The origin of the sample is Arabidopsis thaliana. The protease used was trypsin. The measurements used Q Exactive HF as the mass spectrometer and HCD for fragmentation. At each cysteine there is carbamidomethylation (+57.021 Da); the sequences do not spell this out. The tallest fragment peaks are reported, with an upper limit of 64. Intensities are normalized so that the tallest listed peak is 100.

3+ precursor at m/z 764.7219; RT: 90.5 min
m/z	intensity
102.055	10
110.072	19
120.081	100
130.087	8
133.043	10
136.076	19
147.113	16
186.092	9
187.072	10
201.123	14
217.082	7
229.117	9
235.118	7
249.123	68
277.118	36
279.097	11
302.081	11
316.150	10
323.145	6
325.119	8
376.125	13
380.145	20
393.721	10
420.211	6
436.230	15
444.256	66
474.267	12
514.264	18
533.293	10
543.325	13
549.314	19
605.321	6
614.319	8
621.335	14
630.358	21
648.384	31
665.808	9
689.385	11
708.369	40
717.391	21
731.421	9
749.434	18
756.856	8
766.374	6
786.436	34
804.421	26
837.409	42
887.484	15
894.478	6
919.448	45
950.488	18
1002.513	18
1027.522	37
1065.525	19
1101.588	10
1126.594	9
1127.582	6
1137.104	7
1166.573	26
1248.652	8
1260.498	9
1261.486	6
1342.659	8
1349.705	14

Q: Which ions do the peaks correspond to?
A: y1 = 147.11, y4 = 474.27, y5 = 621.34, y6 = 708.37, y7 = 837.41, y8 = 950.49, y9 = 1065.53, y10 = 1166.57, b4 = 323.15, b5 = 436.23, b6 = 549.31, b7 = 648.38, b8 = 749.43, b10 = 1027.52, b10^2 = 514.26, b11 = 1126.59, b12^2 = 614.32, b13 = 1342.66, y1-NH3 = 130.09, b8-H2O = 731.42, b9-H2O = 894.48, b12-H2O^2 = 605.32, internal VT = 201.12, internal TD = 217.08, internal DL = 229.12, internal YD = 279.10, internal DVT = 316.15, internal TYD = 380.15, imm(E) = 102.06, imm(H) = 110.07, imm(F) = 120.08, imm(Y) = 136.08

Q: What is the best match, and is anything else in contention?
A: GAHGIIVTYDVTDLESFNNVK
Confidence: almost certain, 99%

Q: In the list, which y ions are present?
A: y1, y4, y5, y6, y7, y8, y9 and y10.

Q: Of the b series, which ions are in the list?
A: b4, b5, b6, b7, b8, b10, b11, b12 and b13.

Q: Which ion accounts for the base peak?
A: That peak, m/z 120.081, is imm(F): the immonium ion of phenylalanine.

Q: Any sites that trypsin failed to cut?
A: None.